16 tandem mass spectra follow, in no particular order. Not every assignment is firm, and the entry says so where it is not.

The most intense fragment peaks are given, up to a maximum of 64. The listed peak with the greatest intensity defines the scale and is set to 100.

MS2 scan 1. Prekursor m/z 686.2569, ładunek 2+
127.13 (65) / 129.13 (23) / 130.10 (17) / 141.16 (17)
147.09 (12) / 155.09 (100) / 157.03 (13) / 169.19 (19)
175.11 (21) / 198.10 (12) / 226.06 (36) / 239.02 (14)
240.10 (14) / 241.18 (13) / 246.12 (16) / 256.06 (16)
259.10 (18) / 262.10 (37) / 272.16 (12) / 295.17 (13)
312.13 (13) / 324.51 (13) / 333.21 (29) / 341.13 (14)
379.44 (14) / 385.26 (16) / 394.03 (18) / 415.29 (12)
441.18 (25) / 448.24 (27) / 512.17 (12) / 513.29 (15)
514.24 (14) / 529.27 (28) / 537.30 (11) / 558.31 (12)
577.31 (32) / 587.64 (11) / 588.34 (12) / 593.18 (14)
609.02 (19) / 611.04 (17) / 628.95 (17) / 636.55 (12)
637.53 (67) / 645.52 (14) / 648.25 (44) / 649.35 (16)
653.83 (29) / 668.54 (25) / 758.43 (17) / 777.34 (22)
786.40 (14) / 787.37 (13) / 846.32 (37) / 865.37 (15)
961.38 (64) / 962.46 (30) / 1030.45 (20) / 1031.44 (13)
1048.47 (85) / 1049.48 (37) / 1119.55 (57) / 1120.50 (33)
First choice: GPASDS(ph)EAEDASR - strong
Taxon: Mus musculus
Assignments: 127.13 [a2], 155.09 [b2], 157.03 [y1-H2O], 175.11 [y1], 198.10 [a3], 226.06 [b3], 262.10 [y2], 295.17 [b4-H2O], 333.21 [y3], 448.24 [y4], 577.31 [y5], 637.53 [precursor-H3PO4++], 648.25 [y6], 649.35 [y6 isotope], 777.34 [y7], 846.32 [y8-H3PO4], 961.38 [y9-H3PO4], 962.46 [y9-H3PO4 isotope], 1048.47 [y10-H3PO4], 1049.48 [y10-H3PO4 isotope], 1119.55 [y11-H3PO4], 1120.50 [y11-H3PO4 isotope]

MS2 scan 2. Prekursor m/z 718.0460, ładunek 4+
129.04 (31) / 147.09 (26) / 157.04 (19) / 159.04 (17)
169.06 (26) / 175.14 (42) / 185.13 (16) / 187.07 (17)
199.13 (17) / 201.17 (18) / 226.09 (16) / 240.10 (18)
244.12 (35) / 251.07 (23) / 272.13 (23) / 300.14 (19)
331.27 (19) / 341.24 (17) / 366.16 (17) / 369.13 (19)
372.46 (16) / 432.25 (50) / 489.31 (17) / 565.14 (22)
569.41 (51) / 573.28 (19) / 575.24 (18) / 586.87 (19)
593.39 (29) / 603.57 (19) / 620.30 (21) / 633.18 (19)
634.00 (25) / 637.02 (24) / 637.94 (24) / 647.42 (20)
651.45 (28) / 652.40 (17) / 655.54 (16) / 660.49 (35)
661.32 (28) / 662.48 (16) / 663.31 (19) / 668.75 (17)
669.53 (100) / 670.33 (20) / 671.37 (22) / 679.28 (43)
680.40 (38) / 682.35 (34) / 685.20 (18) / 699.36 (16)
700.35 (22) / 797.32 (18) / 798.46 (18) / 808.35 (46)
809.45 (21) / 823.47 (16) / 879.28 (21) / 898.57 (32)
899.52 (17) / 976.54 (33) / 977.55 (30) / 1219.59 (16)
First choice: LHNENAEMDS(ph)DSSSSGTETDLHGSLR - weak / LHNENAEMDSDS(ph)SSSGTETDLHGSLR - very weak / LHNENAEMDSDSS(ph)SSGTETDLHGSLR - very weak / LHNENAEMDSDSSS(ph)SGTETDLHGSLR - very weak
Taxon: Mus musculus
Assignments under the best match: 175.14 [y1], 251.07 [b2], 432.25 [y4], 569.41 [y5], 593.39 [y11++], 637.02 [y12++], 663.31 [b12-H3PO4++], 668.75 [b11++], 679.28 [b6], 682.35 [y6], 797.32 [y7], 808.35 [b7], 809.45 [b7 isotope], 898.57 [y8], 899.52 [y8 isotope], 1219.59 [b22++]

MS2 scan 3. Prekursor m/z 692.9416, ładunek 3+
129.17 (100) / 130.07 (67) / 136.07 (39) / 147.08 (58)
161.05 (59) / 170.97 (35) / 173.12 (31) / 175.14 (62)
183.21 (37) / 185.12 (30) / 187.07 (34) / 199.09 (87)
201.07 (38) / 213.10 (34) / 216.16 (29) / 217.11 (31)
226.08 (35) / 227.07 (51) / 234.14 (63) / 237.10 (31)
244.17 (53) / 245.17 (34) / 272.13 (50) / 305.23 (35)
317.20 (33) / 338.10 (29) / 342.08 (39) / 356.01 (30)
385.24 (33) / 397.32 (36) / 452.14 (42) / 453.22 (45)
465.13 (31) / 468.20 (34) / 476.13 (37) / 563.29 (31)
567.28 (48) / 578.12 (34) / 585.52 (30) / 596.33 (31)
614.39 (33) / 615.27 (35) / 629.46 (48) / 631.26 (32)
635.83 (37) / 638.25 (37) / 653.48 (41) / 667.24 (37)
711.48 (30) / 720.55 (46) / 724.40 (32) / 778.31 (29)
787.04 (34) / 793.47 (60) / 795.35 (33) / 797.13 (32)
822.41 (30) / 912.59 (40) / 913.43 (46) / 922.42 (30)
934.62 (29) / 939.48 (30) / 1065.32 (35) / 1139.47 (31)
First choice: TSSMS(ph)EVHTDEPEDFASK - very weak / TS(ph)SMSEVHTDEPEDFASK - very weak / TSSMSEVHT(ph)DEPEDFASK - very weak / T(ph)SSMSEVHTDEPEDFASK - very weak
Taxon: Mus musculus
Assignments under the best match: 147.08 [y1], 161.05 [a2], 216.16 [y2-H2O], 234.14 [y2], 305.23 [y3], 452.14 [y4], 567.28 [y5], 578.12 [b10++], 638.25 [y11++], 793.47 [y7], 922.42 [y8]

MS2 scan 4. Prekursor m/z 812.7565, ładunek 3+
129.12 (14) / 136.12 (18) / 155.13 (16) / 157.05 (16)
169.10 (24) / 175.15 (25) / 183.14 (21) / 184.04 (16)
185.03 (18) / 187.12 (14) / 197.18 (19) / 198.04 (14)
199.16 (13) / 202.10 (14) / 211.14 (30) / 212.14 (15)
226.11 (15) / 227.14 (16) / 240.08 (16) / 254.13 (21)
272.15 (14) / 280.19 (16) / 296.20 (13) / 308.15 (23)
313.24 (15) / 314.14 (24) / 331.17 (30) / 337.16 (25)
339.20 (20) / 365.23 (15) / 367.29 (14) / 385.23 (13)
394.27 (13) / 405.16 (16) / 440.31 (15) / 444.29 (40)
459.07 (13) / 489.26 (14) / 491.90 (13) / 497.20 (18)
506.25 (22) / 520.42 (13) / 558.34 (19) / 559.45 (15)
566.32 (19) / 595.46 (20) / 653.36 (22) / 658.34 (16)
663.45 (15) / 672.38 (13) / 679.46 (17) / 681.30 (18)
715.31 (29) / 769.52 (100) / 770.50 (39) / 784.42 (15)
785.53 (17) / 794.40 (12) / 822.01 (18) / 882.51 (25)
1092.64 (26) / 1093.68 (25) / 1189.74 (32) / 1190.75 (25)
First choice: NS(ph)EPVGLGPTQSPPLLPLDLGVR - moderate / NSEPVGLGPTQS(ph)PPLLPLDLGVR - very weak
Taxon: Mus musculus
Assignments under the best match: 175.15 [y1], 254.13 [a2], 280.19 [y5++], 313.24 [y3-H2O], 314.14 [y3-NH3], 331.17 [y3], 385.23 [y7++], 444.29 [y4], 566.32 [b6-H3PO4], 595.46 [y11++], 672.38 [y6], 769.52 [y7], 770.50 [y7 isotope], 785.53 [b16-H3PO4++], 882.51 [y8], 1092.64 [y10], 1189.74 [y11], 1190.75 [y11 isotope]

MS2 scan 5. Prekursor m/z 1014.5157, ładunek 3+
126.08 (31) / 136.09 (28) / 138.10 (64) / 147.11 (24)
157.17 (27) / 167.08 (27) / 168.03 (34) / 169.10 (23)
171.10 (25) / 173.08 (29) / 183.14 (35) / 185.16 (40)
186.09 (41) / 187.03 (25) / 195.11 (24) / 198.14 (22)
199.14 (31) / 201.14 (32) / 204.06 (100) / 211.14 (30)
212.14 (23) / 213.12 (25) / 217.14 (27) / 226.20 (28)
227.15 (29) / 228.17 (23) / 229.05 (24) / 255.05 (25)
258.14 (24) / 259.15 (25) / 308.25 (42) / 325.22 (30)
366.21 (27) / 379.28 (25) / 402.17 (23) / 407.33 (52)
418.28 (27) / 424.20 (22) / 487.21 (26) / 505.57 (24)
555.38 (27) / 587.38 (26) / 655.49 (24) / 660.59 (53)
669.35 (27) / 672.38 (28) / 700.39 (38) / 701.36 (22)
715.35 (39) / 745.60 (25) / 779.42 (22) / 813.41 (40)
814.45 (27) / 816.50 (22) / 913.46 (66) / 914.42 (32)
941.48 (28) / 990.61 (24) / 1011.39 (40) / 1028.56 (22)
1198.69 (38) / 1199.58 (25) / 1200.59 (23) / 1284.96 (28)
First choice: RETEALLQSIGISPEPPLVPTPMS(ph)PSSK - strong / RETEALLQSIGISPEPPLVPT(ph)PMSPSSK - very weak
Taxon: Mus musculus
Assignments under the best match: 147.11 [y1], 217.14 [y2-NH3], 258.14 [a2], 407.33 [b7++ or y7++], 418.28 [y4], 487.21 [y5-H3PO4], 587.38 [b5], 672.38 [a6], 700.39 [b6], 701.36 [b6 isotope], 715.35 [y7-H3PO4], 813.41 [y7 or b7], 816.50 [y8-H3PO4], 913.46 [y9-H3PO4], 914.42 [y8], 941.48 [b8], 1011.39 [y9], 1028.56 [b9], 1198.69 [b11], 1199.58 [b11 isotope]

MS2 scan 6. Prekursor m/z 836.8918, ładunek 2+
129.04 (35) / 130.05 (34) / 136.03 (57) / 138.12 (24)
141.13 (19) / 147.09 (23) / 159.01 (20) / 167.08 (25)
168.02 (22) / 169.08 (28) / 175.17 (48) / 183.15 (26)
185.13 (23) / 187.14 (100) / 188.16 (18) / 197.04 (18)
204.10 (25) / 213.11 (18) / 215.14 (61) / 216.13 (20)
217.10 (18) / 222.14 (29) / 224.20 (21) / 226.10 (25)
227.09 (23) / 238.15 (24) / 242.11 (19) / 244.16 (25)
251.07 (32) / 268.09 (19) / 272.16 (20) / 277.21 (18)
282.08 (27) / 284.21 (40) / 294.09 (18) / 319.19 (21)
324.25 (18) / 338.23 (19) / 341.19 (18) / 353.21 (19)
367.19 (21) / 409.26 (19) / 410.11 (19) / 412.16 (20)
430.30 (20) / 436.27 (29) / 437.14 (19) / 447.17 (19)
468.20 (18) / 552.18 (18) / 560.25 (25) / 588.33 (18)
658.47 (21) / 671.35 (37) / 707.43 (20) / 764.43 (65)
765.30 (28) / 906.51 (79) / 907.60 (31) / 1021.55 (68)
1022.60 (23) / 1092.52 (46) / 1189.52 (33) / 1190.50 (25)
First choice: no confident match

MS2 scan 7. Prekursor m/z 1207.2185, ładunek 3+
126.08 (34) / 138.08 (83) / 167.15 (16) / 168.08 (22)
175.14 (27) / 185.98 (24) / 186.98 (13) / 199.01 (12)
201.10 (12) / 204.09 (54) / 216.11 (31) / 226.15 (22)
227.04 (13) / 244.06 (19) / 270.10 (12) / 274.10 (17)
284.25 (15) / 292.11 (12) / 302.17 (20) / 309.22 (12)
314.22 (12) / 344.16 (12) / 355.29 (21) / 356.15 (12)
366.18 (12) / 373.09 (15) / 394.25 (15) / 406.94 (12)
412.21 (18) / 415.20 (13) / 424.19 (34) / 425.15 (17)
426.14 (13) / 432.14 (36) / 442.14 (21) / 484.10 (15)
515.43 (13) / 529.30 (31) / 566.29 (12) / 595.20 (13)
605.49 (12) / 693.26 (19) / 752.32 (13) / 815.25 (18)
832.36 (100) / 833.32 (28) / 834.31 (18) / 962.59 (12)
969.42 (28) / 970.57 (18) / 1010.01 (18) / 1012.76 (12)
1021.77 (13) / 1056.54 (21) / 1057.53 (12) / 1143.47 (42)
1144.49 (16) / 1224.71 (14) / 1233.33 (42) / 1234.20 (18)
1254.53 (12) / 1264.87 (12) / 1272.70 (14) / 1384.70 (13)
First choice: no peptide assigned

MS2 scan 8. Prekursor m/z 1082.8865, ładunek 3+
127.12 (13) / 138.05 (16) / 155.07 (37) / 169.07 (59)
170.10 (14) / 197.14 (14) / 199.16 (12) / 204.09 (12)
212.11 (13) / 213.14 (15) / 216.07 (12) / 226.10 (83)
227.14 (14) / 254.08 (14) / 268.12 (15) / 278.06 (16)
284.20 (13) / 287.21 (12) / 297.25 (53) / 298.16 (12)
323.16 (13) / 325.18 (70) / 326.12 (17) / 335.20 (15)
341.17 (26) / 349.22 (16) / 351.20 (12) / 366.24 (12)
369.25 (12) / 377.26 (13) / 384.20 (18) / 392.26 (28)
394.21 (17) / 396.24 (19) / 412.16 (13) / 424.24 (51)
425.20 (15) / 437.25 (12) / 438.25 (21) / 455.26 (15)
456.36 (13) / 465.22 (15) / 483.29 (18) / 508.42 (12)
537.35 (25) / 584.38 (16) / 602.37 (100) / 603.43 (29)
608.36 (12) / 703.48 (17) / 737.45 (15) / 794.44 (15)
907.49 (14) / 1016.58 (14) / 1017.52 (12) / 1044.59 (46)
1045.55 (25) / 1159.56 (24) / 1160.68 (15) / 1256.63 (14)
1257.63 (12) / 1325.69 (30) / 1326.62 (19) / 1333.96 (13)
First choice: none found

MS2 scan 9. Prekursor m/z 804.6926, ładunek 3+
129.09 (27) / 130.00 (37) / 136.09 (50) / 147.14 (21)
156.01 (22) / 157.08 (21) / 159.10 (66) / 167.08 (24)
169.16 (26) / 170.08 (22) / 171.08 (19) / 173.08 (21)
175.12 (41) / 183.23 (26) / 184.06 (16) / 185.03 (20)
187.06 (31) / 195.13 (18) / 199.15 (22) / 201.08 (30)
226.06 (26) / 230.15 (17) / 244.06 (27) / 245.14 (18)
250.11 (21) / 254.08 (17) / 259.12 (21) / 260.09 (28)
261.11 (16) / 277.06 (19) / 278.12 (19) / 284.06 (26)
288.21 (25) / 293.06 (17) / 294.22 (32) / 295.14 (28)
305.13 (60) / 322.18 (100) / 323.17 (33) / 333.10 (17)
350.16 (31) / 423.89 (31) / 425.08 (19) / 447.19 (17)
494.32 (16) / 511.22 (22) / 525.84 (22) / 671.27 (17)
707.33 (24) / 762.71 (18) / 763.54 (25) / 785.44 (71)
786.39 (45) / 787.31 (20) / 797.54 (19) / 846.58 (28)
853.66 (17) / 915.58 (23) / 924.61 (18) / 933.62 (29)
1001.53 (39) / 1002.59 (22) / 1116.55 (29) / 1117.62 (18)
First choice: WYVGSQS(ph)PSSHDSEPWTILR - moderate / WYVGSQSPSS(ph)HDSEPWTILR - very weak / WYVGSQSPS(ph)SHDSEPWTILR - very weak
Taxon: Mus musculus
Assignments under the best match: 136.09 [immonium Y], 159.10 [immonium W], 175.12 [y1], 288.21 [y2], 322.18 [a2], 350.16 [b2], 785.44 [y6], 786.39 [y6 isotope], 797.54 [y14-H3PO4++], 846.58 [y14++], 933.62 [y17-H3PO4++], 1001.53 [y8], 1002.59 [y8 isotope], 1116.55 [y9], 1117.62 [y9 isotope]

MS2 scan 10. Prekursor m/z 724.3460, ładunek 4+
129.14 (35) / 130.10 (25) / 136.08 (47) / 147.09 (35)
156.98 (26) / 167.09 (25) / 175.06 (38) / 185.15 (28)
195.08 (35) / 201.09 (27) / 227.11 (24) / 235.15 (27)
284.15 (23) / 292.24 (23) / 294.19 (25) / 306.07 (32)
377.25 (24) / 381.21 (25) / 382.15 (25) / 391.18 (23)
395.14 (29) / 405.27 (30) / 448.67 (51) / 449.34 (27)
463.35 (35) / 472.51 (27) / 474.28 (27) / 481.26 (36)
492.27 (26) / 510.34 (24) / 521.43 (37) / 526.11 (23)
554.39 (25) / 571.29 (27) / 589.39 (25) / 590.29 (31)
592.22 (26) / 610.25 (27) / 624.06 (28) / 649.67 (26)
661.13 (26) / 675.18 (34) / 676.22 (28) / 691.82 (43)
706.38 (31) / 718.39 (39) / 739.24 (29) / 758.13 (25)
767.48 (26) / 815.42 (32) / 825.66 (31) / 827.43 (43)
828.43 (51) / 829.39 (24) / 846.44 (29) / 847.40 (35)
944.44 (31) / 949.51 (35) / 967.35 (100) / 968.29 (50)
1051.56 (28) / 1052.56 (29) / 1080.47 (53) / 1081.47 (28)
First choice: unknown

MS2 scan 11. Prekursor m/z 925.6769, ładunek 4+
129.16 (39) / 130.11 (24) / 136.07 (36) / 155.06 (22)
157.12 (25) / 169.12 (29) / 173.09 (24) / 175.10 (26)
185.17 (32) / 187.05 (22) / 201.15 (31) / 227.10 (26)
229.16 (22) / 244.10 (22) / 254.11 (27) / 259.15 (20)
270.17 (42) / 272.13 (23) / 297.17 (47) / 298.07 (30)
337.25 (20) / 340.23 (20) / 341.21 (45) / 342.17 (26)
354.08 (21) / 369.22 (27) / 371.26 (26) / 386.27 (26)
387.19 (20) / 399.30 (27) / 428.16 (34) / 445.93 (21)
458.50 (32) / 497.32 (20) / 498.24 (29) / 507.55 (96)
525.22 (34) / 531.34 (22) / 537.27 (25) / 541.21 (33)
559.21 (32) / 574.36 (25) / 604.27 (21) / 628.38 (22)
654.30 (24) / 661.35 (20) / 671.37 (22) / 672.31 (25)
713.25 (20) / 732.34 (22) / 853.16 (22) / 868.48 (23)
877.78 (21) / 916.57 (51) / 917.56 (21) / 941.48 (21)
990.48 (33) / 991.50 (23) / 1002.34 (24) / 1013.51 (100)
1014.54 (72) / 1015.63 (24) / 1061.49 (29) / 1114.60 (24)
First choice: unidentified

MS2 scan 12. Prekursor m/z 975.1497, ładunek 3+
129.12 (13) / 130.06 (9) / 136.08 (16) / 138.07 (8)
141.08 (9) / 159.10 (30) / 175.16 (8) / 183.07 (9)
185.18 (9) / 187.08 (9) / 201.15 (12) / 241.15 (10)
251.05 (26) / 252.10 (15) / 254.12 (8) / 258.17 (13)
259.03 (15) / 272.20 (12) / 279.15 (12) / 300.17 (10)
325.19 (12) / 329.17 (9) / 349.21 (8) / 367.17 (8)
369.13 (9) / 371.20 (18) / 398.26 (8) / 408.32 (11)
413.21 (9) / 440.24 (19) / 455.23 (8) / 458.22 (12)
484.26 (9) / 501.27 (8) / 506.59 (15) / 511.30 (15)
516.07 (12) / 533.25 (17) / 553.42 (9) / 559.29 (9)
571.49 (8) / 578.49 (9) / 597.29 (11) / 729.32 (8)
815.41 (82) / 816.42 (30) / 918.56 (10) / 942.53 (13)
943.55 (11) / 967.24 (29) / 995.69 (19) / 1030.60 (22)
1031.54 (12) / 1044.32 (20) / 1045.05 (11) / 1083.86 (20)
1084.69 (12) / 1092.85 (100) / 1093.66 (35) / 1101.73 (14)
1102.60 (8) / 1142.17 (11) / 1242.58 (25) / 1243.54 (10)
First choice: not identified

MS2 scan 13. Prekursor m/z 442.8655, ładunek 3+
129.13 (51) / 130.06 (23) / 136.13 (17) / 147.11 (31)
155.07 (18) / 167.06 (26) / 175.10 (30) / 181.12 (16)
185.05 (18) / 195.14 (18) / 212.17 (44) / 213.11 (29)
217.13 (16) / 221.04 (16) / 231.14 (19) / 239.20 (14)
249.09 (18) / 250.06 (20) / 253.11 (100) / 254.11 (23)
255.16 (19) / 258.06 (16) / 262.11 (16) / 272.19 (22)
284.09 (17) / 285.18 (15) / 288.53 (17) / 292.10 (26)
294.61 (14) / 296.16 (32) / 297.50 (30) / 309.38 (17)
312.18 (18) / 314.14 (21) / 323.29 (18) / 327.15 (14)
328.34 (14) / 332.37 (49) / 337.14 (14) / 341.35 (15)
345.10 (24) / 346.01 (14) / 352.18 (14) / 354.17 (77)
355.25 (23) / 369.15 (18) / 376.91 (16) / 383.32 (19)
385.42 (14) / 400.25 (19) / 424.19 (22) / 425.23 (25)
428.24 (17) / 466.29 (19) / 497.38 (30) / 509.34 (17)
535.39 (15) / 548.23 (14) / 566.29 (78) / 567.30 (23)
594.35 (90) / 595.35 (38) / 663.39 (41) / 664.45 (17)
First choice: HDTPDPS(ph)PPRK - moderate / HDT(ph)PDPSPPRK - very weak
Taxon: Mus musculus
Assignments under the best match: 129.13 [y1-H2O], 147.11 [y1], 253.11 [b2], 332.37 [b6++], 354.17 [b3], 355.25 [b3 isotope], 383.32 [y3-NH3], 400.25 [y3], 497.38 [y4], 566.29 [b5], 567.30 [b5 isotope], 663.39 [b6]

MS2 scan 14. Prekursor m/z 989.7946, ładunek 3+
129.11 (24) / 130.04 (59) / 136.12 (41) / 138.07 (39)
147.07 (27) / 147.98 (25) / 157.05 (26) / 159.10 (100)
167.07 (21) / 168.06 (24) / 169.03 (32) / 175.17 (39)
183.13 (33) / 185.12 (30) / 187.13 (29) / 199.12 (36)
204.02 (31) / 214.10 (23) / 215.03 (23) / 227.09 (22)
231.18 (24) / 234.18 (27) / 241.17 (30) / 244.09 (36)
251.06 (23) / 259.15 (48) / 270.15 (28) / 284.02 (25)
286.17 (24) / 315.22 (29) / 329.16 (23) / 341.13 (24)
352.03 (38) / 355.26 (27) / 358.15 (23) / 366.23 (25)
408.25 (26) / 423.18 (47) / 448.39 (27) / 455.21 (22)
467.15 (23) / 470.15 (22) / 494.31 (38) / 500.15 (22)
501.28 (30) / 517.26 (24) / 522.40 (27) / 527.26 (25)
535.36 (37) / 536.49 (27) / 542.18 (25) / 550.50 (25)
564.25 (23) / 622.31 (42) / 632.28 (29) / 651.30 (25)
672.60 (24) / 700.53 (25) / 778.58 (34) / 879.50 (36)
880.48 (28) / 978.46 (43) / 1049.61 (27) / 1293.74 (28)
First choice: no confident match

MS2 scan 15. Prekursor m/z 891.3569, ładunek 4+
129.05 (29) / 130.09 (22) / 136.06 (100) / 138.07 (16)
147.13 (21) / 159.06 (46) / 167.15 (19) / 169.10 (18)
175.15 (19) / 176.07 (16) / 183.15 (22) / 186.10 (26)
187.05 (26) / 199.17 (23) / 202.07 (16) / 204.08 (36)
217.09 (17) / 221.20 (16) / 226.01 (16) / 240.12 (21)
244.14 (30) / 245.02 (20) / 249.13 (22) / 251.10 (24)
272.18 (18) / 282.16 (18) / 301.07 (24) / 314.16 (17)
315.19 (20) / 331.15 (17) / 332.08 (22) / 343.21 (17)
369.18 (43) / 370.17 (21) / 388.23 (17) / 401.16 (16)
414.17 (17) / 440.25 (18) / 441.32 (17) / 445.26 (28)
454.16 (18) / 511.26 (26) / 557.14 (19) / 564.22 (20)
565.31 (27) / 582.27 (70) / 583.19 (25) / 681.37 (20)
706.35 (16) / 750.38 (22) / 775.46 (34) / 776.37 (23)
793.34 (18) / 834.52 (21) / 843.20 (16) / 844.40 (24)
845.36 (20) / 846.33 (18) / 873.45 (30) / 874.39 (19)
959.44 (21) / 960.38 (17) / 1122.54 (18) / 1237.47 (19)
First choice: unidentified

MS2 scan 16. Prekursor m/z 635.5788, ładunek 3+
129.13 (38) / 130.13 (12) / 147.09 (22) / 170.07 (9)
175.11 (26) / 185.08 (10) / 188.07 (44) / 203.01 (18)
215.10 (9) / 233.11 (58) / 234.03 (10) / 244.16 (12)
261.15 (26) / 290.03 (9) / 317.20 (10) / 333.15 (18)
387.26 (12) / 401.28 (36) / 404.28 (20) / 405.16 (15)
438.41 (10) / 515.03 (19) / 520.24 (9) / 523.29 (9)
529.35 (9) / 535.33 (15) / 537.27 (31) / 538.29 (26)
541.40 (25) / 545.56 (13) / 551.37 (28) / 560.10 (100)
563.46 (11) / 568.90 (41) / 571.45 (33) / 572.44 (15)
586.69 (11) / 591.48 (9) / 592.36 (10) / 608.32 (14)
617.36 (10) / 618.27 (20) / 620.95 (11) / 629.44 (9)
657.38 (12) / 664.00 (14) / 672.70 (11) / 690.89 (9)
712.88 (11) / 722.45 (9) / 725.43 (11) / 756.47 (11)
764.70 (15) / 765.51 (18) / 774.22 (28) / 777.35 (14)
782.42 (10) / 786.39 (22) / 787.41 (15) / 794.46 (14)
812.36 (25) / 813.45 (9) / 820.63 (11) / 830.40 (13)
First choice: MESDSDS(ph)DKSSDHSGLK - moderate / MESDSDSDKSS(ph)DHSGLK - very weak / MESDS(ph)DSDKSSDHSGLK - very weak / MESDSDSDKS(ph)SDHSGLK - very weak
Taxon: Mus musculus
Assignments under the best match: 129.13 [y1-H2O], 147.09 [y1], 233.11 [a2], 261.15 [b2], 317.20 [y3], 404.28 [y4], 523.29 [y5-H2O], 537.27 [y10++], 541.40 [y5], 620.95 [y11++], 725.43 [y7-H2O], 830.40 [y8]

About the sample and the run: The biological source of the sample is Mus musculus. Run on Orbitrap Fusion Lumos. Fragment masses are of low resolution, good to about 0.5 m/z.